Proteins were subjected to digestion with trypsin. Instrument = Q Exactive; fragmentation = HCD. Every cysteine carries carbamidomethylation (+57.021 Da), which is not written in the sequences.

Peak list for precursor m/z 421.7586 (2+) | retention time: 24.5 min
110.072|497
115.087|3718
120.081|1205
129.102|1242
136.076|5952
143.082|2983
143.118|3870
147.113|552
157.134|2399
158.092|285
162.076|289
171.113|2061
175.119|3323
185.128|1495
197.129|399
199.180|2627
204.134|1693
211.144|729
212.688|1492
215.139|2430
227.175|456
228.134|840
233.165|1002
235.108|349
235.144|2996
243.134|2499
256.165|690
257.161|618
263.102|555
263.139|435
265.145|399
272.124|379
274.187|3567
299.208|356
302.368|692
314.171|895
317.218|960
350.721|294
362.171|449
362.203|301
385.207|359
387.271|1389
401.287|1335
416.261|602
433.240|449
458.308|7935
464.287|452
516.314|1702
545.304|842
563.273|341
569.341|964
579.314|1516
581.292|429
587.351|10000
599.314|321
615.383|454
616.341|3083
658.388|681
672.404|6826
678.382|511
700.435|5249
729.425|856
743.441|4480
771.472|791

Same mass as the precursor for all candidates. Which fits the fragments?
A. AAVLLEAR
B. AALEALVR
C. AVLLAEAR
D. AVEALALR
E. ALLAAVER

B fits best. Matched b and y ions by option: 5 for A, 11 for B, 4 for C, 4 for D and 5 for E.

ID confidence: 0.99
Assignments: y5 587.35, y4 458.31, y6 700.44, a2 115.09, y2 274.19, y1 175.12, b2 143.08, y3 387.27, internal ALE 314.17, y7 771.47, b3 256.17, y2-17 257.16, b4 385.21, y6^2 350.72, y1-17 158.09